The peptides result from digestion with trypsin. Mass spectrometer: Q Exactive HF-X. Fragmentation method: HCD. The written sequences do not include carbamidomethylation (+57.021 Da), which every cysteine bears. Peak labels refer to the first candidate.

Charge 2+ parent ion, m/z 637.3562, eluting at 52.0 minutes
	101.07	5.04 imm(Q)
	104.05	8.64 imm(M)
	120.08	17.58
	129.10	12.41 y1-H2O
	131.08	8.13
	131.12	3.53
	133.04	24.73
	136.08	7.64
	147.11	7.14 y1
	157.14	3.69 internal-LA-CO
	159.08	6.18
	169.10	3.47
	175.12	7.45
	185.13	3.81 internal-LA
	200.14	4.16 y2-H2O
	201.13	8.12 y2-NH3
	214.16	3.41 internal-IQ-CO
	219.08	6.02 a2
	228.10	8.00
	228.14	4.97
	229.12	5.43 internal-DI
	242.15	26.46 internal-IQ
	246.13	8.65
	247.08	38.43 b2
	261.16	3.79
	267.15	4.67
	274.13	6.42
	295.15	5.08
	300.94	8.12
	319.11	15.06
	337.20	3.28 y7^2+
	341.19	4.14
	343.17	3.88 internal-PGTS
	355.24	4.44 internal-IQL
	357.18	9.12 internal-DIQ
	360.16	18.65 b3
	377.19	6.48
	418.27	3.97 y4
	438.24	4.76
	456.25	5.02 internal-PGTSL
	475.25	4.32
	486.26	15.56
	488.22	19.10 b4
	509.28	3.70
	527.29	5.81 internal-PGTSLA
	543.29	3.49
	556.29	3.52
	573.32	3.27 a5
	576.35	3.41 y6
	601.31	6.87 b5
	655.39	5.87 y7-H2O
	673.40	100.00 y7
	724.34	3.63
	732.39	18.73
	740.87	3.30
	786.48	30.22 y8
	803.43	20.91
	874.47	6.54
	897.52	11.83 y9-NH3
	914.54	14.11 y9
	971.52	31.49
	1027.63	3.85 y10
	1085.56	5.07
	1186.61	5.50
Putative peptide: MDIQLPGTSLAK
Confidence: firm
Competing matches: n/a
PTMs: none
Elemental formula: C55H96N14O18S
Theoretical neutral mass: 1272.6748 Da
Mass error: +18.1 ppm
Backbone bonds with an ion: 7 of 11
Protein match: NAD(P)-dependent oxidoreductase (RAK27_07420, A0AAW9K541)
Protein's organism: Carnobacterium maltaromaticum
Order not shown by the fragments: M1-D2, G7-T8, S9-A11
Probably mixed in: SACLFFTNPAAGSIYHR (3+), giving 159.08 b2; 175.12 y1; 319.11 b3; 475.25 y3; 732.39 y6; 803.43 y7; 874.47 y8; 971.52 y9; 1085.56 y10; 1186.61 y11